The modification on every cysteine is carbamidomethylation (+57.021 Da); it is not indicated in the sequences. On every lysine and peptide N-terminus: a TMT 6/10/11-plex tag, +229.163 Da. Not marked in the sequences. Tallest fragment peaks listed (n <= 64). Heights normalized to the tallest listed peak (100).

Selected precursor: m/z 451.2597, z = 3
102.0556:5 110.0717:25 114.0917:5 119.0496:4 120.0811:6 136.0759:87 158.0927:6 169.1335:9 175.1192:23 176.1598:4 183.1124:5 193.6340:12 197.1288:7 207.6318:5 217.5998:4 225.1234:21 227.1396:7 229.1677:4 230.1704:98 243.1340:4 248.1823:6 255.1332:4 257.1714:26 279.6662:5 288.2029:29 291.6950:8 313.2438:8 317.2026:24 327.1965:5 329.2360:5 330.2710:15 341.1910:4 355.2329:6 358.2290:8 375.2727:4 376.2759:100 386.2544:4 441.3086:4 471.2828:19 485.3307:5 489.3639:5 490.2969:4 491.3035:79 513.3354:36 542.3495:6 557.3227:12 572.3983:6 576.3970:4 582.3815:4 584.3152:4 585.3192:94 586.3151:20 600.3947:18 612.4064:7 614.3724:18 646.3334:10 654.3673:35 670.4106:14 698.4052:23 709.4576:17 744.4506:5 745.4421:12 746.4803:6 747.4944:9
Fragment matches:
ion	m/z
y1 +K	376.2759
y2 +D	491.3035
y3 +Y	654.3673
b1 +S	317.2026
b4 +PGN	585.3192
b5 +L	698.4052
a4	557.3227
a5	670.4106
immonium Y	136.0759
cleaved tag	230.1704
Possible identities: {"SPGNLYDK": "confident"}
Formula: C55[13C]8H100N12[15N]2O18
Intensity explained: 53%
Protein match: dolichyl-diphosphooligosaccharide--protein glycotransferase (Stt3b, A0ABK0L9F4)
Location: 504-511

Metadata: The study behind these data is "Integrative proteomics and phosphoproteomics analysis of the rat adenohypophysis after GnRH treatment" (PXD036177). The analysed material came from Rattus norvegicus. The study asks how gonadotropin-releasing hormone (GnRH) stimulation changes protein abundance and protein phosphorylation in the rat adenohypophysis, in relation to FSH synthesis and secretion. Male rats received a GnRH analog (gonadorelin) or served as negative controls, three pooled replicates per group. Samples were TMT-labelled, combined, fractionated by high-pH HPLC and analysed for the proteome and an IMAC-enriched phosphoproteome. Recorded for this sample: material: adenohypophysis; multiplexed conditions: negative control and GnRH (gonadorelin) treated. The digest was prepared with trypsin. Spectra were acquired by HCD fragmentation; the instrument was Q Exactive HF.